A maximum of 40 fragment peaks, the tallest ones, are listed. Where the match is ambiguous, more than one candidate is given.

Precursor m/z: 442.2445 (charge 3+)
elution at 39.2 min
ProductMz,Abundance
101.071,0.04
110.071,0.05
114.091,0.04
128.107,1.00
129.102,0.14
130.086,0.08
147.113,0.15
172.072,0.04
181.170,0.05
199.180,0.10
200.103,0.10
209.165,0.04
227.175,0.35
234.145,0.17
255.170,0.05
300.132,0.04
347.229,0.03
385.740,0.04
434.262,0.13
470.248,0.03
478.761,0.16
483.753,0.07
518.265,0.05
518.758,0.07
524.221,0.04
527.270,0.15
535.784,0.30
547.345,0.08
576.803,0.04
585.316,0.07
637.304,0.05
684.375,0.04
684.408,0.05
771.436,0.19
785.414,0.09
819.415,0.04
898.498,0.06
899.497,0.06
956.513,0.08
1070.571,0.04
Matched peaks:
* 147.11 = y1
* 234.15 = y2
* 347.23 = y3
* 434.26 = y4
* 547.35 = y5
* 684.41 = y6
* 771.44 = y7
* 899.50 = y8
* 956.51 = y9
* 478.76 = y9^2+
* 535.78 = y10^2+
* 585.32 = y11^2+
* 255.17 = b2
* 129.10 = y1-H2O
* 130.09 = y1-NH3
* 470.25 = y9-NH3^2+
* 527.27 = y10-NH3^2+
* 576.80 = y11-NH3^2+
* 128.11 = a1
* 227.18 = a2
* 172.07 = internal NG
* 300.13 = internal NGQ
* 101.07 = Q immonium
* 110.07 = H immonium
Candidate: [Acetyl]-LVNGQSHISLSK (99%)
Modified residues: acetylation on the N-terminus; Elemental formula: C57H97N17O19; Theoretical neutral mass: 1323.7147 Da; Explained intensity: 79%; Bonds covered: 11 of 11; Order not shown by the fragments: none

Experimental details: The sample material stems from Homo sapiens. The digestion used trypsin. These are HCD spectra.